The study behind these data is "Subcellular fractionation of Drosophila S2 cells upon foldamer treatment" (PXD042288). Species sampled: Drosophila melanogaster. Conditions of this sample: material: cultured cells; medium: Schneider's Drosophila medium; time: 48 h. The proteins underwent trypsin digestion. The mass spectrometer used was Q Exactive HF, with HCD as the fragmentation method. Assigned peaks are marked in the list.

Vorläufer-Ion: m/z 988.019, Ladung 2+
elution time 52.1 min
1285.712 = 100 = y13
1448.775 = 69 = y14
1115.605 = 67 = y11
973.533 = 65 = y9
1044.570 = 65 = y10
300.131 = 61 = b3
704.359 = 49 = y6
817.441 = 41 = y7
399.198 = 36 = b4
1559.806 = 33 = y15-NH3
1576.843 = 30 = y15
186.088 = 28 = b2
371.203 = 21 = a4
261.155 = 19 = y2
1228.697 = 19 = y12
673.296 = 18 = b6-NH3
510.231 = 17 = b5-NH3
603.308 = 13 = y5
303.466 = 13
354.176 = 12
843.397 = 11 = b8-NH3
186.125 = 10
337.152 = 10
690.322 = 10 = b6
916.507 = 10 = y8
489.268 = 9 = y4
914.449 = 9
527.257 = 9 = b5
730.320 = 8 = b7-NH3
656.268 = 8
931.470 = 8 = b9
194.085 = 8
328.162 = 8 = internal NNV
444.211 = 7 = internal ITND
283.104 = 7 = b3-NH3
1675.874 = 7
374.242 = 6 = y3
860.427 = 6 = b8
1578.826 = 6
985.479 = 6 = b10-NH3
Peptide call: ANNVQYGLAAGVITNDINK
Certainty: 0.99
Next best: n/a
Modifications: none
Elemental formula: C85H139N25O29
Monoisotopic mass: 1974.0171 Da
Bond coverage: 16 of 18
Residues the ladder does not order: A1-N2, N18-K19